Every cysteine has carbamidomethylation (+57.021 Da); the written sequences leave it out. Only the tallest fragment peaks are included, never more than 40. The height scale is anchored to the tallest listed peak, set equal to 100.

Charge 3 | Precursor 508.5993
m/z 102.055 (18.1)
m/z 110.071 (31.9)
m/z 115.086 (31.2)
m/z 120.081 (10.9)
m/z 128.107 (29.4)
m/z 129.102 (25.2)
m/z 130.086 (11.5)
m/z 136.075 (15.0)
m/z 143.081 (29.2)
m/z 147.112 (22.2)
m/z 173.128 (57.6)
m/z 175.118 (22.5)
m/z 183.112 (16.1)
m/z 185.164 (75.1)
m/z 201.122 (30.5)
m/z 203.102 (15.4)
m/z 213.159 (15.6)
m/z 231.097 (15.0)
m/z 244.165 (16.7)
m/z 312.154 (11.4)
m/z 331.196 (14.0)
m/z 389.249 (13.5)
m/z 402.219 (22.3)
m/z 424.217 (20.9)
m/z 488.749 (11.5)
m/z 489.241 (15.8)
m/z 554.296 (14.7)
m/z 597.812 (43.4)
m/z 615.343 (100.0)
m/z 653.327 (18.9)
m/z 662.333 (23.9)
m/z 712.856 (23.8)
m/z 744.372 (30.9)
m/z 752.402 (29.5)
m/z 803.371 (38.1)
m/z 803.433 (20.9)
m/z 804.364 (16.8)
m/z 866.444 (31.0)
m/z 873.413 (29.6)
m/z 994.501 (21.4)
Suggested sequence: VTESLQNHPETIR (very strong)
Modifications: none
Calculated monoisotopic mass: 1522.7740 Da
Mass error: +1.4 ppm
Matched intensity: 54%
Precursor neutral mass: 1522.776 Da
Peaks accounted for: y1 +R (175.12); y3 +TI (389.25); y5 +PE (615.34); y6 +H (752.40); y7 +N (866.44); y8 +Q (994.50); y9²⁺ +L (554.30); y10²⁺ +S (597.81); y11²⁺ +E (662.33); y12²⁺ +T (712.86); b2 +VT (201.12); y8-H2O²⁺ (488.75); y8-NH3²⁺ (489.24); y11-H2O²⁺ (653.33); b2-H2O (183.11); b3-H2O (312.15); a2 (173.13); internal-TE-CO (203.10); internal-TE (231.10); immonium E (102.06); immonium H (110.07)

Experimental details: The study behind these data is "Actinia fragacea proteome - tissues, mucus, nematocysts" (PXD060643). Species: Actinia fragacea. Sample conditions: extract: SDT buffer protein extract, trypsin digest. Proteins were cut into peptides with trypsin. Spectra were acquired on Q Exactive HF.